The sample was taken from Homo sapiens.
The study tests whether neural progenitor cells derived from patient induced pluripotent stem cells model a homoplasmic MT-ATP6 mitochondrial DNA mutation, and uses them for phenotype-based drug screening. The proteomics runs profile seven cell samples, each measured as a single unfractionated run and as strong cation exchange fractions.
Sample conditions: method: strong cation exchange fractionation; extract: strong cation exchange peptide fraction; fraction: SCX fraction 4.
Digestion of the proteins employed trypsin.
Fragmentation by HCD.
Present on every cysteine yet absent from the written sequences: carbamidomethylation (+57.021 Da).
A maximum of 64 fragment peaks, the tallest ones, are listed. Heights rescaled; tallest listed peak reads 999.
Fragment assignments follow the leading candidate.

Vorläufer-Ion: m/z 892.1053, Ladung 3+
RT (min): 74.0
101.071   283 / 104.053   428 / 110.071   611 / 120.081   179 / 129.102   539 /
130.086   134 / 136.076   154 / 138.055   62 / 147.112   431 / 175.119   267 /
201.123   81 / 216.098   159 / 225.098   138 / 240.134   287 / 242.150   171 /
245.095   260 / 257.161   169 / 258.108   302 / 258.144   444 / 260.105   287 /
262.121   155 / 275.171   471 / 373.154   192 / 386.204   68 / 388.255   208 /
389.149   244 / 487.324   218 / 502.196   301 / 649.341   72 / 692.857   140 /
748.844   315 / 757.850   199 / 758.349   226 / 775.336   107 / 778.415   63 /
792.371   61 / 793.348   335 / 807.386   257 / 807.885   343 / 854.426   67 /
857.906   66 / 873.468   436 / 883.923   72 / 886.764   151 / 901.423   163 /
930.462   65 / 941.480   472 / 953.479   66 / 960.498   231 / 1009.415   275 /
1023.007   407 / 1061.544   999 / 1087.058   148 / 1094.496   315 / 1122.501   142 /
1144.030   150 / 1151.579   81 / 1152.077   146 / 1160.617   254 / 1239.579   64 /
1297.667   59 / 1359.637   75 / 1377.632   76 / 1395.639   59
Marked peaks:
  147.112 y1 +K
  275.171 y2 +Q
  388.255 y3 +I
  487.324 y4 +V
  873.468 y8
  960.498 y9 +S
  1061.544 y10 +T
  1160.617 y11 +V
  1297.667 y12 +H
  649.341 y12++
  692.857 y13++ +S
  941.480 y18++
  1023.007 y19++ +Y
  1087.058 y20++ +K
  1151.579 y21++ +E
  854.426 y23+++ +MQ
  245.095 b2 +(+42.01)-AM
  373.154 b3 +Q
  502.196 b4 +E
  793.348 b6 +KY
  1377.632 b12
  757.850 b13++ +H
  807.386 b14++ +V
  857.906 b15++ +T
  901.423 b16++ +S
  1094.496 b20++
  1144.030 b21++ +V
  129.102 y1-H2O
  130.086 y1-NH3
  257.161 y2-H2O
  258.144 y2-NH3
  775.336 b6-H2O
  748.844 b13-H2O++
  201.123 internal IS
  225.098 internal SH
  242.150 internal IQ
  258.108 internal QE
  260.105 internal MQ
  386.204 internal QEK
  389.149 internal MQE
  101.071 imm(Q)
  104.053 imm(M)
  110.071 imm(H)
  136.076 imm(Y)
  758.349 b13++ isotope
  807.885 b14++ isotope
  1152.077 y21++ isotope
ID: (+42.01)-AMQEKYPTEGISHVTSPSSDVIQK
Estimated probability: 99%
Mods: acetylation on the N-terminus
Monoisotopic mass: 2673.2956 Da
Precursor error: -0.6 ppm
Source protein: Centrosomal protein of 85 kDa (CEP85, Q6P2H3)
Protein positions: 2-25
Precursor neutral mass: 2673.294 Da
Order not fixed by the main ion series: P7-I11, P17-D20